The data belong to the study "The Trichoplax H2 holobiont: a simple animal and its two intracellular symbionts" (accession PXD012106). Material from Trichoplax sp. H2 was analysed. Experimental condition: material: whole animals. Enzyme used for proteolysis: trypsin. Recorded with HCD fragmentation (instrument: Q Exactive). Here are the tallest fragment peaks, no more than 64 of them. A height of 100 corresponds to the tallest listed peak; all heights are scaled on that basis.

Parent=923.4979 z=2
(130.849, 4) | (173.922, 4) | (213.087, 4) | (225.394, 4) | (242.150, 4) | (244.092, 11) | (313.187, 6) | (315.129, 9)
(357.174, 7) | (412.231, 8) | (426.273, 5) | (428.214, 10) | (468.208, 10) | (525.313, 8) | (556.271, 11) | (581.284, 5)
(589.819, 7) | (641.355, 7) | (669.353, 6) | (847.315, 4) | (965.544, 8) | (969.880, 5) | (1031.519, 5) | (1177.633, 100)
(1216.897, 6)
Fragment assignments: 412.23 = y4; 525.31 = y5 +I; 965.54 = y10; 1177.63 = y12 +PD; 313.19 = b3 +LAQ; 428.21 = b4 +D; 556.27 = b6 +AG; 669.35 = b7 +I; 213.09 = int. PD; 242.15 = int. AGI; 244.09 = int. QD; 315.13 = int. AQD; 357.17 = int. DAGI; 426.27 = int. VNVI
Matches:
#1 LAQDAGIPDGAVNVIHGAK [good, 90%]
Modified residues: none; Elemental formula: C80H132N24O26; Calculated monoisotopic mass: 1844.9745 Da; Precursor mass error: +3.7 ppm; Share of listed intensity explained: 76%; Residues the ladder does not order: L1-Q3, A5-G6, P8-D9, G10-V14, H16-K19